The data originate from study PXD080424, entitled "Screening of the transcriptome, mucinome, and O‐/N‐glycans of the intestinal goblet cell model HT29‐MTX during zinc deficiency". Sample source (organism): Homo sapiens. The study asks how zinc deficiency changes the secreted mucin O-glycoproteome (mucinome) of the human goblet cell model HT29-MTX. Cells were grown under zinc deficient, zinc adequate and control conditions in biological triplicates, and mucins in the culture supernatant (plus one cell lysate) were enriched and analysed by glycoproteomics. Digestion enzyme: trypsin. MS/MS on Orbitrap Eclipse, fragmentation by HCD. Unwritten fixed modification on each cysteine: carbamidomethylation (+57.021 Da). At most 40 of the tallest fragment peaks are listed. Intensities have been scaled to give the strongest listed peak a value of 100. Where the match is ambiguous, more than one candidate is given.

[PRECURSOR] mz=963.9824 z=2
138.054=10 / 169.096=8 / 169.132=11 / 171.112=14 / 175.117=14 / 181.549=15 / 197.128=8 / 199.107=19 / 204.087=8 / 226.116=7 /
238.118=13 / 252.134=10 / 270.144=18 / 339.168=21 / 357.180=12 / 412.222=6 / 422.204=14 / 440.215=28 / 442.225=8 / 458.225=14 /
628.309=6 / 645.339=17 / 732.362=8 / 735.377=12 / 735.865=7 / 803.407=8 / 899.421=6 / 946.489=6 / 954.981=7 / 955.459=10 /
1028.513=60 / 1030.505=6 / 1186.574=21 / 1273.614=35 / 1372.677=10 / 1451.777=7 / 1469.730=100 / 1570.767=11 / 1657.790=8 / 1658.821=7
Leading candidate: TPASTPVSGTPQASPMIER - secure, 99%
Mods: none
Chemical formula: C81H135N23O29S
Monoisotopic mass: 1925.9517 Da
Precursor error: -0.7 ppm
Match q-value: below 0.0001
From protein: BAR/IMD domain-containing adapter protein 2-like 1 (BAIAP2L1, Q9UHR4)
Marked peaks:
  1469.730 y14
  1028.513 y9
  1273.614 y12
  440.215 b5-18
  339.168 b4-18
  1186.574 y11
  199.107 b2
  270.144 b3
  645.339 y5
  458.225 b5
  171.112 a2
  175.117 y1
  357.180 b4
  735.377 y14^2+
  1570.767 y15
  169.132 int PV-28
  955.459 precursor-17^2+
  1372.677 y13
  252.134 b3-18
  197.128 int PV
  1657.790 y16
  732.362 y6
  169.096 int PA
  803.407 y7
  442.225 int PVSGT
  226.116 int PQ
  954.981 precursor-18^2+
  628.309 y5-17